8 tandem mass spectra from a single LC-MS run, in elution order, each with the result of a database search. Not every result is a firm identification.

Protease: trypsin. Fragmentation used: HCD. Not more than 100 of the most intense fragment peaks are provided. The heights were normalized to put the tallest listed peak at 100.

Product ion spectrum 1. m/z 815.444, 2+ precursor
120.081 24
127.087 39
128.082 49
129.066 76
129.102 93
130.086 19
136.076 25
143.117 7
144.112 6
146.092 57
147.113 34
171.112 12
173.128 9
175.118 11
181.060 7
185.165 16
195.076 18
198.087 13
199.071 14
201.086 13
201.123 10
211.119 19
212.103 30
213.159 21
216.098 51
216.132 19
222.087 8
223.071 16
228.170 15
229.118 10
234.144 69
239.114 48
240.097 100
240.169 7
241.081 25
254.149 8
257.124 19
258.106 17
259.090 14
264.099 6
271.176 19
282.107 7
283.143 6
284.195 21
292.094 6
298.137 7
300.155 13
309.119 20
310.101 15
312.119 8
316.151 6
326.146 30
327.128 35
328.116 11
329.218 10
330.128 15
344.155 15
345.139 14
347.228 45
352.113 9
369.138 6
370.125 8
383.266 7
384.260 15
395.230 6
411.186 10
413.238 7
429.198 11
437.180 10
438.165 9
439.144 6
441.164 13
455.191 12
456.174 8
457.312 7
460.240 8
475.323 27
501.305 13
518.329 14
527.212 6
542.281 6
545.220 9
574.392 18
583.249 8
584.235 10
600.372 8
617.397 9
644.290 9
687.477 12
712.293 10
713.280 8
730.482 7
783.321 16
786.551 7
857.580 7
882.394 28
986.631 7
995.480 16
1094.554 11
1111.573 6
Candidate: no confident match
Measured neutral mass: 1628.873 Da

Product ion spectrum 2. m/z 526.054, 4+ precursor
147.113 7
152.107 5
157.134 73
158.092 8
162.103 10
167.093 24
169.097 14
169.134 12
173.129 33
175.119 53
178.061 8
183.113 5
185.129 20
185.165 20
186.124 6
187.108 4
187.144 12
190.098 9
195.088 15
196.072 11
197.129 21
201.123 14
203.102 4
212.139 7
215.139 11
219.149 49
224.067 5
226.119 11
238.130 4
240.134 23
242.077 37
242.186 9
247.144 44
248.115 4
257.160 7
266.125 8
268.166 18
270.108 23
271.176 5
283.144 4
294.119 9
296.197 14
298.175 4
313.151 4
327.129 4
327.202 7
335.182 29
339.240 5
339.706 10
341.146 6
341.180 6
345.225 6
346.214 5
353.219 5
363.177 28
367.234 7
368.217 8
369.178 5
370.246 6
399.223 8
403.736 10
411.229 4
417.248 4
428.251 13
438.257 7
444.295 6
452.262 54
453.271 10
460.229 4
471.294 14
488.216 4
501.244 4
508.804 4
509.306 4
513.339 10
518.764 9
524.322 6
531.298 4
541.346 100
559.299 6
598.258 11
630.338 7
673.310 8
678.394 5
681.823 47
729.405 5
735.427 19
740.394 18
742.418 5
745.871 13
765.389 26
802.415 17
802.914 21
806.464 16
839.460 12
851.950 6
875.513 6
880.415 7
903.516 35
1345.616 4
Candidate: [Carbamidomethyl]-AKLTPGDVFVIPAGHPVAVR
Match probability: 65%
Other contenders: AK[Carbamidomethyl]LTPGDVFVIPAGHPVAVR - 10%; none of these - 25%
The fragments leave the site open.
Measured neutral mass: 2100.187 Da
Ions assigned under the best match:
158.092  y1-NH3+
175.119  y1+
226.119  PAG internal
240.134  b2-NH3+
257.160  b2+
266.125  AGH internal
268.166  PVA internal
270.108  PGD internal
271.176  y5++
339.706  y6++
345.225  y3+
346.214  VFV internal
353.219  b3-NH3+
363.177  PAGH internal
367.234  PVAV internal
368.217  y7++
369.178  PGDV internal
370.246  b3+
403.736  y8++
411.229  b8-H2O++
444.295  y4+
452.262  y9++
460.229  PAGHP internal
471.294  b4+
508.804  y10++
509.306  y10++ isotope
524.322  y5-NH3+
541.346  y5+
559.299  PAGHPV internal
735.427  y7+
740.394  b7+
806.464  y8+
839.460  b8+
903.516  y9+

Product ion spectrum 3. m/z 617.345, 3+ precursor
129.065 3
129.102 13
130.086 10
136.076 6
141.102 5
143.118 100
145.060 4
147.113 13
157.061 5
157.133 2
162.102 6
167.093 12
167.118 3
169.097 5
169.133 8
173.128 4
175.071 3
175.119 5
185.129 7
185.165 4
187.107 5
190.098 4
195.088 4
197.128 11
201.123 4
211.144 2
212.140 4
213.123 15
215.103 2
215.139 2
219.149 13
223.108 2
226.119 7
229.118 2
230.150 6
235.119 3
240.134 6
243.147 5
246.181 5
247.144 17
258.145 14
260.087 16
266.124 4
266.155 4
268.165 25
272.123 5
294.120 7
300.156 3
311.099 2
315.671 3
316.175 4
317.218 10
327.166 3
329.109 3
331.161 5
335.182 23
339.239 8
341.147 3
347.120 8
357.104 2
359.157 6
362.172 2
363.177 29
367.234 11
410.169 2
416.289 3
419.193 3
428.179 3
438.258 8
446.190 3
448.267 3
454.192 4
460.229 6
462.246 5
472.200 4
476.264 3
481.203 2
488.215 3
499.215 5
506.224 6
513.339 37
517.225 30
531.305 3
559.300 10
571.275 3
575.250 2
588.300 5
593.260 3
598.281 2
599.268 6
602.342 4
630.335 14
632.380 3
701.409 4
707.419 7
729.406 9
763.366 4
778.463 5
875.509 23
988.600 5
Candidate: [Carbamidomethyl]-LSSGDVFVIPAGHPVAVK
Match probability: 70%
Other contenders: none of these - 30%
Measured neutral mass: 1849.013 Da
Ions assigned:
129.102  y1-H2O+
130.086  y1-NH3+
143.118  a1+
147.113  y1+
226.119  PAG internal
230.150  a2+
240.134  b2-H2O+
246.181  y2+
258.145  b2+
260.087  SGD internal
266.124  AGH internal
268.165  PVA internal
272.123  GDV internal
317.218  y3+
327.166  b3-H2O+
347.120  SSGD internal
359.157  SGDV internal
362.172  DVF internal
363.177  PAGH internal
367.234  PVAV internal
416.289  y4+
419.193  GDVF internal
438.258  y9++
460.229  PAGHP internal
499.215  b5-H2O+
513.339  y5+
517.225  b5+
559.300  PAGHPV internal
598.281  b6-H2O+
707.419  y7+
763.366  b7+
778.463  y8+
875.509  y9+
988.600  y10+

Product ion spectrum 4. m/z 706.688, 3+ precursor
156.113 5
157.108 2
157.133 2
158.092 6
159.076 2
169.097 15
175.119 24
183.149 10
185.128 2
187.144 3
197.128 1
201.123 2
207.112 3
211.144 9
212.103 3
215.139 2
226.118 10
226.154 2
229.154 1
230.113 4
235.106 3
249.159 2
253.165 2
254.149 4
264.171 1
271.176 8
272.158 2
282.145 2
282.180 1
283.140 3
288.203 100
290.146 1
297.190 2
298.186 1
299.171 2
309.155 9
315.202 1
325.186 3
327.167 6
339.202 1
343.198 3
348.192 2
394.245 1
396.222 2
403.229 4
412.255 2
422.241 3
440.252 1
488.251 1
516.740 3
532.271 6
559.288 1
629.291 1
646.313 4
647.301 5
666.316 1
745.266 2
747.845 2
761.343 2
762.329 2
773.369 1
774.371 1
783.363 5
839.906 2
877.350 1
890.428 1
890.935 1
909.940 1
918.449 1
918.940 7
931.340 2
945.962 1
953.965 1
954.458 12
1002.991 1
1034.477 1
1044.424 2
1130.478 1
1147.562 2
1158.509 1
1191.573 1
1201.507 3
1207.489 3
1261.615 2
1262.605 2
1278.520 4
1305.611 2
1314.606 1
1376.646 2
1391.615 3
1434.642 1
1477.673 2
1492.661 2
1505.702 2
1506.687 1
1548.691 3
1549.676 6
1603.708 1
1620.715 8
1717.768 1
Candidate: LPAGTIAYLAN[Deamidated]RDDNEDLR
Match probability: 50%
Other contenders: LPAGTIAYLANRDDN[Deamidated]EDLR - 45%
The fragments leave the site open.
Measured neutral mass: 2117.042 Da
Ions assigned under the best match:
157.108  y1-H2O+
157.133  IA-CO internal
158.092  y1-NH3+
159.076  GT internal
169.097  PA internal
175.119  y1+
183.149  a2+
185.128  IA internal
187.144  TI-CO internal
197.128  TI-H2O internal
207.112  AY-CO internal
211.144  b2+
212.103  AGT-H2O internal
215.139  TI internal
226.118  PAG internal
230.113  AGT internal
235.106  AY internal
254.149  GTI-H2O internal
264.171  b3-H2O+
271.176  y2-NH3+
272.158  GTI internal
282.180  b3+
288.203  y2+
327.167  PAGT internal
339.202  b4+
343.198  AGTI internal
348.192  IAY internal
403.229  y3+
412.255  a5+
422.241  b5-H2O+
440.252  b5+
516.740  y8++
532.271  y4+
629.291  y5-NH3+
646.313  y5+
666.316  y11++
747.845  y12++
761.343  y6+
783.363  y13++
839.906  y14++
890.428  y15++
890.935  y15++ isotope
909.940  y16-H2O++
918.940  y16++
954.458  y17++
1002.991  y18++
1130.478  y9-NH3+
1201.507  y10-NH3+
1548.691  y13-NH3+

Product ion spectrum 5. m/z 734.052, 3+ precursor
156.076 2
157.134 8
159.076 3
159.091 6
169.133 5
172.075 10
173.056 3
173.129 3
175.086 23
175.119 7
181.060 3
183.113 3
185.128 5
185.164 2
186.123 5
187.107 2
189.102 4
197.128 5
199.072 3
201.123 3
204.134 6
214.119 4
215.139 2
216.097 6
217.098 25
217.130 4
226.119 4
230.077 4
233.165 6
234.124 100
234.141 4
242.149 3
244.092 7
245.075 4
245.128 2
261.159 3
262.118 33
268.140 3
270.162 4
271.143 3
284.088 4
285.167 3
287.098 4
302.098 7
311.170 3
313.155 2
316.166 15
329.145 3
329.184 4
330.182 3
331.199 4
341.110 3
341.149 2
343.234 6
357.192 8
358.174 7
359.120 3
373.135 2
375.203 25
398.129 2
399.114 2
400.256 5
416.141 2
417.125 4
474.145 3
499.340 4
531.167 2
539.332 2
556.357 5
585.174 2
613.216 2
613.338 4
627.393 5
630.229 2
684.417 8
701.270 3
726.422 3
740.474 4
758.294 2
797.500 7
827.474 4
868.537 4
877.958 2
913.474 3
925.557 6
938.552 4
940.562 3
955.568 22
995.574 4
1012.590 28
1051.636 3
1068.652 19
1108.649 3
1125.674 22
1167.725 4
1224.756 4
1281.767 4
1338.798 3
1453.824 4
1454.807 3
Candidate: NFLAGDEDNVISQIQRPVK[Carbamidomethyl]
Match probability: 75%
Other contenders: none of these - 25%
Measured neutral mass: 2199.134 Da
Ions assigned:
157.134  LA-CO internal
169.133  PV-CO internal
173.056  GD internal
173.129  IS-CO internal
183.113  IS-H2O internal
185.128  LA internal
186.123  y1-H2O+
187.107  y1-NH3+
197.128  PV internal
201.123  IS internal
204.134  y1+
214.119  NV internal
216.097  SQ internal
230.077  DN internal
233.165  FL-CO internal
234.124  a2+
242.149  QI internal
244.092  AGD internal
245.075  DE internal
261.159  FL internal
262.118  b2+
284.088  GDE-H2O internal
285.167  QR internal
302.098  GDE internal
311.170  ISQ-H2O internal
329.145  DNV internal
329.184  ISQ internal
341.110  EDN-H2O internal
357.192  b3-H2O+
358.174  b3-NH3+
359.120  EDN internal
373.135  AGDE internal
375.203  b3+
400.256  y3+
417.125  GDED internal
474.145  DEDN internal
539.332  y4-NH3+
556.357  y4+
684.417  y5+
797.500  y6+
877.958  y15++
913.474  y16++
925.557  y7+
1012.590  y8+
1108.649  y9-NH3+
1125.674  y9+
1338.798  y11+
1453.824  y12+

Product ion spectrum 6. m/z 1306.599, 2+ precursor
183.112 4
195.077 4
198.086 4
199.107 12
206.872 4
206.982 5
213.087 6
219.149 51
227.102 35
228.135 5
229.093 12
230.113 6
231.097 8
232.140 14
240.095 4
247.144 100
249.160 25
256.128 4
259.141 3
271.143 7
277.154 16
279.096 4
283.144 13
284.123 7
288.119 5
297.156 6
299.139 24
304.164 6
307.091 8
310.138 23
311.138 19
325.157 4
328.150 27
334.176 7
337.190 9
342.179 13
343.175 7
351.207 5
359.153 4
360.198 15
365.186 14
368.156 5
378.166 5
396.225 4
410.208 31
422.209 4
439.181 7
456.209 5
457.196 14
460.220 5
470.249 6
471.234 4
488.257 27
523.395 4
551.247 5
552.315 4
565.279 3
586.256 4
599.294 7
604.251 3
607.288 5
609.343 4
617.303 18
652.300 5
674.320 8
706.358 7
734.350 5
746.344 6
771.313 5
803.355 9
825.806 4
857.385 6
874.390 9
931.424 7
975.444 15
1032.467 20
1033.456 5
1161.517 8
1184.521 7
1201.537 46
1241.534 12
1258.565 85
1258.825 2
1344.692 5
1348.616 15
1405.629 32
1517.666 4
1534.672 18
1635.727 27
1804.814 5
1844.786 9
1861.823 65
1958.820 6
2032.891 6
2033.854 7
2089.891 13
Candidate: VFYLGGNPETEFPE[Carbamidomethyl]TQEEQQGR
Match probability: 65%
Other contenders: none of these - 35%
Measured neutral mass: 2611.183 Da
Ions assigned:
199.107  PE-CO internal
213.087  ET-H2O internal
219.149  a2+
227.102  PE internal
228.135  LGG internal
229.093  GGN internal
230.113  TQ internal
231.097  ET internal
232.140  y2+
247.144  b2+
249.160  YL-CO internal
256.128  PE[Carbamidomethyl]-CO internal
277.154  YL internal
283.144  FY-CO internal
284.123  PE[Carbamidomethyl] internal
288.119  E[Carbamidomethyl]T internal
310.138  PET-H2O internal
311.138  FY internal
328.150  PET internal
334.176  YLG internal
342.179  LGGN internal
343.175  y3-NH3+
359.153  TQE internal
360.198  y3+
378.166  TEF internal
410.208  b3+
470.249  y4-H2O+
471.234  y4-NH3+
488.257  y4+
599.294  y5-H2O+
617.303  y5+
734.350  b7-NH3+
746.344  y6+
771.313  PE[Carbamidomethyl]TQEE internal
857.385  y7-NH3+
874.390  y7+
931.424  y15++
975.444  y8+
1161.517  y9+
1241.534  y10-NH3+
1258.565  y10+
1405.629  y11+
1517.666  y12-NH3+
1534.672  y12+
1635.727  y13+
1844.786  y15-NH3+
1861.823  y15+
1958.820  y16-NH3+
2032.891  y17+
2089.891  y18+

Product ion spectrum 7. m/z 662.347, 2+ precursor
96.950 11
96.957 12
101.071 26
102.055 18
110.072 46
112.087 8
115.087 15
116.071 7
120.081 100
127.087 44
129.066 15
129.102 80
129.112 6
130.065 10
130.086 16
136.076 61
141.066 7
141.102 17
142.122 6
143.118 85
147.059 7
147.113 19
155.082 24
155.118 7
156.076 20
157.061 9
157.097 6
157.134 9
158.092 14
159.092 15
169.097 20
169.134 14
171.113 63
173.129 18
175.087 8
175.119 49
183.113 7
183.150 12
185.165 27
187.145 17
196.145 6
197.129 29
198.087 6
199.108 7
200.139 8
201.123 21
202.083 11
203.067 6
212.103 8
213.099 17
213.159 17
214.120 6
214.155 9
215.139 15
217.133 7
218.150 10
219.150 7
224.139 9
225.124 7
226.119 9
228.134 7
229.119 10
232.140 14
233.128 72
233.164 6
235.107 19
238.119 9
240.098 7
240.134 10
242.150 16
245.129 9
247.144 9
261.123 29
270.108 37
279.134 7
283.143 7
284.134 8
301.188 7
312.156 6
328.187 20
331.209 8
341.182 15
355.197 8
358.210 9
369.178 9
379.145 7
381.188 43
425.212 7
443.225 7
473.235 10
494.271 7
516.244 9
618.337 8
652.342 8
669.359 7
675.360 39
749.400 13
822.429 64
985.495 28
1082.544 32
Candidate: GLAPYFGC[Propionamide]IVGR
Match probability: 75%
Other contenders: none of these - 25%
Measured neutral mass: 1322.679 Da
Ions assigned:
112.087  R-NH3 immonium
120.081  F immonium
129.112  R immonium
136.076  Y immonium
143.118  a2+
158.092  y1-NH3+
171.113  b2+
175.119  y1+
214.155  a3+
224.139  b3-H2O+
232.140  y2+
242.150  b3+
331.209  y3+
379.145  FGC[Propionamide] internal
618.337  y5+
675.360  y6+
822.429  y7+
985.495  y8+
1082.544  y9+

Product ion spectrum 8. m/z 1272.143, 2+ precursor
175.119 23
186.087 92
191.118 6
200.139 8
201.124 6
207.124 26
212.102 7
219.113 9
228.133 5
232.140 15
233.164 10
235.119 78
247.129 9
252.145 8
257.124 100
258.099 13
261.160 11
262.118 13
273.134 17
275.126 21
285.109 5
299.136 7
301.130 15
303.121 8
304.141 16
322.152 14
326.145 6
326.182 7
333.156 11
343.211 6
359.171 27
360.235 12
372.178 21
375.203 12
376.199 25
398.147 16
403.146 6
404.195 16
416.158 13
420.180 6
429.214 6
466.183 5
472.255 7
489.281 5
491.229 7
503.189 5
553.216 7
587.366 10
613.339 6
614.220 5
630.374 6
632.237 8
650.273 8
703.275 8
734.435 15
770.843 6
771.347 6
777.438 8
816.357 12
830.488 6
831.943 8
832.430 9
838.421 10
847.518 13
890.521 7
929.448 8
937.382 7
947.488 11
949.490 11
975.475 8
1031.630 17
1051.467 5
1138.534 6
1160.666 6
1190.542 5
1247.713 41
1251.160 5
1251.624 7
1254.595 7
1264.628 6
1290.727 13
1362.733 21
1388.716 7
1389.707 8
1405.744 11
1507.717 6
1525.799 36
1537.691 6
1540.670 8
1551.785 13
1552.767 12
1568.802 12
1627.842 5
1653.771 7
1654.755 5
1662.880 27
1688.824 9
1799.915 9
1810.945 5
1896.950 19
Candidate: no reliable match
Measured neutral mass: 2542.271 Da